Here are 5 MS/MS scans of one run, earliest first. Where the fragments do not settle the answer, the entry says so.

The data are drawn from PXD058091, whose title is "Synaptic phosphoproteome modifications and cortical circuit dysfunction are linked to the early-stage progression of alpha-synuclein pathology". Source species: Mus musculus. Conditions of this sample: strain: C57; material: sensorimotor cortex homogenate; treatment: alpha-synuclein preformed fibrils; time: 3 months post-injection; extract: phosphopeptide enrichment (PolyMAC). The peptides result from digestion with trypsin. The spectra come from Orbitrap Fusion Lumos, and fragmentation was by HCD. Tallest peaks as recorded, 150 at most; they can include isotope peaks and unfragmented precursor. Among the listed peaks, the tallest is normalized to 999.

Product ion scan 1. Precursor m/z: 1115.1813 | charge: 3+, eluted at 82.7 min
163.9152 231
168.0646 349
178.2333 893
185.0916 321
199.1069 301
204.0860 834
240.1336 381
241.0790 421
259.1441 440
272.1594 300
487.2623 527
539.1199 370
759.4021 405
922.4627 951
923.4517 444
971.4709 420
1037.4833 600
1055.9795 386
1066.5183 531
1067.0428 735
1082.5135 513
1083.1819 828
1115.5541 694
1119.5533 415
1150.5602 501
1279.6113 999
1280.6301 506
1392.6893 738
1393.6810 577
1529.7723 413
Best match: VMGS(ph)PEKSDIYDVGAGQHLELDYASLEPSR (70%); or VMGSPEKS(ph)DIYDVGAGQHLELDYASLEPSR (15%)
Taxon: Mus musculus
Precursor neutral mass: 3342.522 Da
Labelled peaks for the first candidate: 759.4021 [y7], 922.4627 [y8], 1037.4833 [y9], 1150.5602 [y10], 1279.6113 [y11], 1392.6893 [y12], 1529.7723 [y13], 971.4709 [y18²⁺], 1082.5135 [precursor-H3PO4³⁺], 272.1594 [internal ASL], 1393.6810 [y12+i]

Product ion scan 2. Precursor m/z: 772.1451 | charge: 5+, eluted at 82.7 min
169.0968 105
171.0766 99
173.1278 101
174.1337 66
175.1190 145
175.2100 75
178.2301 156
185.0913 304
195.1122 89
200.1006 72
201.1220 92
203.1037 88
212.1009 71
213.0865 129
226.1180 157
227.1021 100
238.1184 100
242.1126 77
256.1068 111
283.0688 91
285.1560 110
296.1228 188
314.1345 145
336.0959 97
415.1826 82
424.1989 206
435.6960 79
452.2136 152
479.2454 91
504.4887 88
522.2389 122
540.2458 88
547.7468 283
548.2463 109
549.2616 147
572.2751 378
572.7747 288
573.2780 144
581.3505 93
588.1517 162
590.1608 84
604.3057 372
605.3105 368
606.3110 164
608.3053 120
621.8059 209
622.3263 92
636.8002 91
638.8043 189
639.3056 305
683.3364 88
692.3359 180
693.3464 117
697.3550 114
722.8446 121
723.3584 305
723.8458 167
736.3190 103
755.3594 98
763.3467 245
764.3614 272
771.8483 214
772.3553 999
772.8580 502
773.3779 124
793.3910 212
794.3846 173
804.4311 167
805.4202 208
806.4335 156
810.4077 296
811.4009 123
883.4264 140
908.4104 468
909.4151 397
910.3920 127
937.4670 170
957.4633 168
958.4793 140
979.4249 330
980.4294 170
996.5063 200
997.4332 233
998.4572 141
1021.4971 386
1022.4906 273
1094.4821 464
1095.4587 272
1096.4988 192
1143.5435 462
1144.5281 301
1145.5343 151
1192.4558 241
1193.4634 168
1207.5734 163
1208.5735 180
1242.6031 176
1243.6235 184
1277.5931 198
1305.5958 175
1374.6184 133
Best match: VGGAKPAGGDFGEVLNSTANATSTMTTEPPPEQMTES(ph)P (85%)
PTMs: phosphorylation on S37
Cleavages seen: 8 of 37
Taxon: Mus musculus
Precursor neutral mass: 3855.689 Da
Labelled peaks: 283.0688 [y2], 1192.4558 [y10], 285.1560 [b4], 581.3505 [b7], 810.4077 [b10], 957.4633 [b11], 479.2454 [b11²⁺], 1143.5435 [b13], 572.2751 [b13²⁺], 1242.6031 [b14], 621.8059 [b14²⁺], 185.0913 [y2-H3PO4], 314.1345 [y3-H3PO4], 415.1826 [y4-H3PO4], 997.4332 [y9-H3PO4], 1094.4821 [y10-H3PO4], 793.3910 [b10-NH3], 996.5063 [b12-H2O], 226.1180 [internal PAG], 452.2136 [internal PPEQ], 572.7747 [b13²⁺+i], 573.2780 [b13²⁺+2i], 1193.4634 [y10+i]

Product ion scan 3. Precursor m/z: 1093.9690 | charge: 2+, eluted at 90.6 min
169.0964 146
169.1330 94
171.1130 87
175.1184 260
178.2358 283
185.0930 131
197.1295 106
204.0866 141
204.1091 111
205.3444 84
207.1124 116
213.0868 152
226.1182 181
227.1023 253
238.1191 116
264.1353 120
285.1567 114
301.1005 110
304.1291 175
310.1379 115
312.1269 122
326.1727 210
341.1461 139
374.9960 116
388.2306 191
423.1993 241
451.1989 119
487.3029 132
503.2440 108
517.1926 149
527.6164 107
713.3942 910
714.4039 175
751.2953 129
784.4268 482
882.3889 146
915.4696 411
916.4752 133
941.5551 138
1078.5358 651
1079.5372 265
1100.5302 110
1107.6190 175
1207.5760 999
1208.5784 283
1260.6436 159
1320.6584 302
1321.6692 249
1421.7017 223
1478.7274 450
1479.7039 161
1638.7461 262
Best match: AYS(ph)FC(cam)GTIEYMAPEVVNR (99%)
PTMs: phosphorylation on S3 and carbamidomethylation on C5
Cleavages seen: 12 of 17
Precursor neutral mass: 2185.923 Da
Labelled peaks: 175.1184 [y1], 388.2306 [y3], 487.3029 [y4], 713.3942 [y6], 784.4268 [y7], 915.4696 [y8], 1078.5358 [y9], 1207.5760 [y10], 1320.6584 [y11], 1421.7017 [y12], 1478.7274 [y13], 1638.7461 [y14], 304.1291 [b3-H3PO4], 451.1989 [b4-H3PO4], 882.3889 [b8-H3PO4], 207.1124 [a2], 169.0964 [internal AP], 227.1023 [internal PE], 326.1727 [internal PEV], 714.4039 [y6+i], 916.4752 [y8+i], 1079.5372 [y9+i], 1208.5784 [y10+i], 1321.6692 [y11+i]

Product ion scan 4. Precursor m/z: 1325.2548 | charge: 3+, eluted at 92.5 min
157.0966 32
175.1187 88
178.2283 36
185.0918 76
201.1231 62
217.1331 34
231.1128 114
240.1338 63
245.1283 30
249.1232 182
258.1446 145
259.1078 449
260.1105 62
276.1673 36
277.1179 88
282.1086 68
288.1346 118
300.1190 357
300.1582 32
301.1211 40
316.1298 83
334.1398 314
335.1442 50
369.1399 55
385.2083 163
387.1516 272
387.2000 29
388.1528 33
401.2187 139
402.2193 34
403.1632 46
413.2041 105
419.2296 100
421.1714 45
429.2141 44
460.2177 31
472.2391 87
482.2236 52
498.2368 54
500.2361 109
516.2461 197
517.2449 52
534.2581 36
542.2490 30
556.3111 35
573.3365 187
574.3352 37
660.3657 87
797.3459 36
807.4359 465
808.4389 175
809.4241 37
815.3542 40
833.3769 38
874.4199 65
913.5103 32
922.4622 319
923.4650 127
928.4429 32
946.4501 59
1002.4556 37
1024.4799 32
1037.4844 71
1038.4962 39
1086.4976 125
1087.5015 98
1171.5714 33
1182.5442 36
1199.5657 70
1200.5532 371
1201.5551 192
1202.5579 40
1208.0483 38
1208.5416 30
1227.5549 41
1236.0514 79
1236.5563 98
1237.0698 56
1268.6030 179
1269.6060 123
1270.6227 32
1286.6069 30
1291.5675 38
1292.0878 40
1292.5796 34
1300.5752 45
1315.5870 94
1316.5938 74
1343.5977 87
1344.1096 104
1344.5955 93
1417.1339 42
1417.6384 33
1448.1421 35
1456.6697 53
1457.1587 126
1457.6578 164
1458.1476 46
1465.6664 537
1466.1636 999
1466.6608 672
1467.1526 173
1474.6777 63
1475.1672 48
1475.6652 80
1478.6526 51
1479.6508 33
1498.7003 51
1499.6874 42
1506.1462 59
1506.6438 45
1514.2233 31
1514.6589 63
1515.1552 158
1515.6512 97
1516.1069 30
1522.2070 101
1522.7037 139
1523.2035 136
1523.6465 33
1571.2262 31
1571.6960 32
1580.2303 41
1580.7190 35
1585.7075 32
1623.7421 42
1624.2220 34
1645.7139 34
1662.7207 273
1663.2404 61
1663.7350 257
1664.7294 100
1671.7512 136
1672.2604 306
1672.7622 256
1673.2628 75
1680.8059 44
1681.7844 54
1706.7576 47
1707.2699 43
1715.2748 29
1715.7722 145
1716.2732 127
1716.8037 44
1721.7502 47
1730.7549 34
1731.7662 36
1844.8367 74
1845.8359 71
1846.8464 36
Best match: EFGISPSDIPFSQGGGSRPDLS(ph)PSYDYDDFSPSITR (95%)
PTMs: phosphorylation on S22
Cleavages seen: 16 of 35
Taxon: Mus musculus
Precursor neutral mass: 3972.743 Da
Labelled peaks: 175.1187 [y1], 276.1673 [y2], 573.3365 [y5], 660.3657 [y6], 807.4359 [y7], 922.4622 [y8], 1037.4844 [y9], 1200.5532 [y10], 1315.5870 [y11], 1478.6526 [y12], 1662.7207 [y14], 1514.6589 [y27²⁺], 277.1179 [b2], 334.1398 [b3], 534.2581 [b5], 833.3769 [b8], 946.4501 [b9], 556.3111 [y5-NH3], 1182.5442 [y10-H2O], 1645.7139 [y14-NH3], 1844.8367 [y16-H3PO4], 1236.0514 [y23-H3PO4²⁺], 1343.5977 [y25-H3PO4²⁺], 1417.1339 [y26-H3PO4²⁺], 1465.6664 [y27-H3PO4²⁺], 1506.1462 [y27-NH3²⁺], 1522.2070 [y28-H3PO4²⁺], 1671.7512 [y31-H3PO4²⁺], 1715.2748 [y32-H3PO4²⁺], 259.1078 [b2-H2O], 316.1298 [b3-H2O], 429.2141 [b4-H2O], 516.2461 [b5-H2O], 815.3542 [b8-H2O], 928.4429 [b9-H2O], 1199.5657 [b24-H3PO4²⁺], 249.1232 [a2], 157.0966 [internal SP-CO], 185.0918 [internal SP], 201.1231 [internal IS], 217.1331 [internal PF-CO], 240.1338 [internal GIS-H2O], 245.1283 [internal PF], 258.1446 [internal GIS], 282.1086 [internal PSD-H2O], 300.1190 [internal PSD], 385.2083 [internal ISPS], 387.1516 [internal SPSD], 413.2041 [internal PSDI], 460.2177 [internal PFSQ], 260.1105 [b2-H2O+i], 301.1211 [internal PSD+i], 335.1442 [b3+i], 388.1528 [internal SPSD+i], 517.2449 [b5-H2O+i], 574.3352 [y5+i], 808.4389 [y7+i], 923.4650 [y8+i], 1038.4962 [y9+i], 1201.5551 [y10+i], 1202.5579 [y10+2i], 1236.5563 [y23-H3PO4²⁺+i], 1316.5938 [y11+i], 1344.1096 [y25-H3PO4²⁺+i], 1417.6384 [y26-H3PO4²⁺+i], 1466.1636 [y27-H3PO4²⁺+i], 1466.6608 [y27-H3PO4²⁺+2i], 1467.1526 [y27-H3PO4²⁺+3i], 1479.6508 [y12+i], 1506.6438 [y27-NH3²⁺+i], 1515.1552 [y27²⁺+i], 1515.6512 [y27²⁺+2i], 1522.7037 [y28-H3PO4²⁺+i], 1523.2035 [y28-H3PO4²⁺+2i], 1663.7350 [y14+i], 1664.7294 [y14+2i], 1672.2604 [y31-H3PO4²⁺+i], 1672.7622 [y31-H3PO4²⁺+2i], 1673.2628 [y31-H3PO4²⁺+3i], 1845.8359 [y16-H3PO4+i], 1846.8464 [y16-H3PO4+2i]

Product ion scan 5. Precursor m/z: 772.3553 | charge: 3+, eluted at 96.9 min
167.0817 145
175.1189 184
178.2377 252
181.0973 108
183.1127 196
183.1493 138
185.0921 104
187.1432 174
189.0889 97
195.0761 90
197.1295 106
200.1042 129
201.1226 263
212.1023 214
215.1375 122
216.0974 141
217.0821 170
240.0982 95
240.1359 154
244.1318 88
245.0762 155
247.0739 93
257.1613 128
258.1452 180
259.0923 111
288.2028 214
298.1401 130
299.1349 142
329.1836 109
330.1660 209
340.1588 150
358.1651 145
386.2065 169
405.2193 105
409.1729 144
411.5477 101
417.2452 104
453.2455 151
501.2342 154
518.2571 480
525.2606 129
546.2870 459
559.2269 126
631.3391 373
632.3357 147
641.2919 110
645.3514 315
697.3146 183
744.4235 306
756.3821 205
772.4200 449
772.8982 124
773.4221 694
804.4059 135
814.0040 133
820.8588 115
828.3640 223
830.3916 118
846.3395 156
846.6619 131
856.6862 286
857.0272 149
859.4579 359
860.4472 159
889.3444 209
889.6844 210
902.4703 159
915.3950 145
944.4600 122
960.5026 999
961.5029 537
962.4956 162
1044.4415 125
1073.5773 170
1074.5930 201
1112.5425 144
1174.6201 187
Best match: AAQS(ph)LDEMSQTITDLLNEQK (85%); or AAQSLDEMS(ph)QTITDLLNEQK (15%)
PTMs: phosphorylation on S4
Cleavages seen: 7 of 19
Taxon: Mus musculus
Precursor neutral mass: 2314.044 Da
Labelled peaks for the first candidate: 518.2571 [y4], 631.3391 [y5], 744.4235 [y6], 859.4579 [y7], 960.5026 [y8], 1073.5773 [y9], 1174.6201 [y10], 257.1613 [y2-H2O], 258.1452 [y2-NH3], 386.2065 [y3-H2O], 501.2342 [y4-NH3], 340.1588 [b4-H3PO4], 453.2455 [b5-H3PO4], 697.3146 [b7-H3PO4], 828.3640 [b8-H3PO4], 915.3950 [b9-H3PO4], 330.1660 [internal ITD], 961.5029 [y8+i]